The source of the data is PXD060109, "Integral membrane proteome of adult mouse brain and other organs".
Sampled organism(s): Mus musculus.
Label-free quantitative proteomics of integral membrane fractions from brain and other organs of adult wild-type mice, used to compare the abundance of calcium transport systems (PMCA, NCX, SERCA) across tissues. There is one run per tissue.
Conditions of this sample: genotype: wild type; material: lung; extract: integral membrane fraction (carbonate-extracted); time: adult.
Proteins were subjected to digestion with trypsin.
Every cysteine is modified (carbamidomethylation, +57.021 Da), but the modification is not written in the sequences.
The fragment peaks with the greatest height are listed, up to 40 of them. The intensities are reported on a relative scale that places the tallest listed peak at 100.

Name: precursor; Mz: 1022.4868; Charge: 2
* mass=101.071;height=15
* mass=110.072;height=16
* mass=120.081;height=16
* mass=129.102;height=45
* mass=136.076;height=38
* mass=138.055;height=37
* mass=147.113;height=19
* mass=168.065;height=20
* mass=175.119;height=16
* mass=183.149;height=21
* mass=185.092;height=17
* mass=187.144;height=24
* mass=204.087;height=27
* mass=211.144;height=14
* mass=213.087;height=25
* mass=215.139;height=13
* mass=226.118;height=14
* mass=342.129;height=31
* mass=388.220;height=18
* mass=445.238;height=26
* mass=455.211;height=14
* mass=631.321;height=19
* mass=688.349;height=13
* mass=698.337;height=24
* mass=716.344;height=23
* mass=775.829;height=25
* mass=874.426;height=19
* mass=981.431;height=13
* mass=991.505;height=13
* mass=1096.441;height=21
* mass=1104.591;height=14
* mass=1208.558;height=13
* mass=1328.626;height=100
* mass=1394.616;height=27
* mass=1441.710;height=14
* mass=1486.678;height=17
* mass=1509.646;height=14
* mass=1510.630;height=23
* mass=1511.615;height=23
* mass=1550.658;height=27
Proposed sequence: DKEETLPLEDGWWGPGSK - 90%
Mods: none
Molecular formula: C92H134N22O31
Precursor error: +0.3 ppm
Share of listed intensity explained: 39%
Bonds covered: 7 of 17
Protein's organism: Mus musculus
Order not fixed by the main ion series: D1-T5, P7-D10, G11-W12, P15-S17
Fragment annotation:
1328.626: y12
129.102: y1-H2O
445.238: y5
698.337: b6-H2O
716.344: b6
631.321: y6
147.113: y1
874.426: y8
388.220: y4
455.211: internal PLED
226.118: b2-H2O
1441.710: y13
688.349: a6